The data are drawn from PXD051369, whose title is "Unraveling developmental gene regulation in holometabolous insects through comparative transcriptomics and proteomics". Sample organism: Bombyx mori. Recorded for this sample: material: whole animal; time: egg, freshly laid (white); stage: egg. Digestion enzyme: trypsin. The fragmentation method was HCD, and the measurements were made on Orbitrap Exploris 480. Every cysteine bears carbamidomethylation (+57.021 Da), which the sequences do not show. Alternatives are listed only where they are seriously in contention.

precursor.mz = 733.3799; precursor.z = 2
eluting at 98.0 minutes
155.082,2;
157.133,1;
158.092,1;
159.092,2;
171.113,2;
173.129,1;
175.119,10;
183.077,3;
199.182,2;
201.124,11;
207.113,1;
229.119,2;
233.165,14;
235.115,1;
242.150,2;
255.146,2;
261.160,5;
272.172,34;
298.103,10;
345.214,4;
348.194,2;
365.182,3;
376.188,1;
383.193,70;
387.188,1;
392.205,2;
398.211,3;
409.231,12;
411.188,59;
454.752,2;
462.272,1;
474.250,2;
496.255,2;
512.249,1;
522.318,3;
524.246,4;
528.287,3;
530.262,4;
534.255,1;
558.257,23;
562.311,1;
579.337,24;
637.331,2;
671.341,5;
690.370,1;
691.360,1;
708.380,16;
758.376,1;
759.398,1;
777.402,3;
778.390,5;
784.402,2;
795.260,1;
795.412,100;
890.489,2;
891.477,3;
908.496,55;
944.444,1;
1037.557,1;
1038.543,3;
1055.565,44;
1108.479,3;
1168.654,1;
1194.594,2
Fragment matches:
  155.082 a2
  158.092 y1-17
  171.113 int. GL
  173.129 int. IS-28
  175.119 y1
  183.077 b2
  201.124 int. IS
  229.119 int. DI
  233.165 int. IF-28
  255.146 y2-17
  261.160 int. IF
  272.172 y2
  298.103 b3
  348.194 int. FIS
  376.188 int. DIF
  383.193 a4
  387.188 int. ISEG
  392.205 y3-17
  398.211 y7^2
  409.231 y3
  411.188 b4
  454.752 y8^2
  522.318 y4
  528.287 y9^2
  530.262 a5
  558.257 b5
  562.311 y5-17
  579.337 y5
  671.341 b6
  690.370 y6-18
  691.360 y6-17
  708.380 y6
  758.376 b7
  777.402 y7-18
  778.390 y7-17
  795.412 y7
  890.489 y8-18
  891.477 y8-17
  908.496 y8
  944.444 b9
  1037.557 y9-18
  1038.543 y9-17
  1055.565 y9
  1168.654 y10
Leading candidate: (-17.03)-QADIFISEGLHPR 0.90
Mods: cyclisation to pyroglutamate on the N-terminus
Precursor mass error: +6.2 ppm
Matched intensity: 94%
Source protein: Chaperonin subunit 6a zeta (692796, Q2F6C3)
Measured neutral mass: 1464.745 Da
Order not shown by the fragments: Q1-A2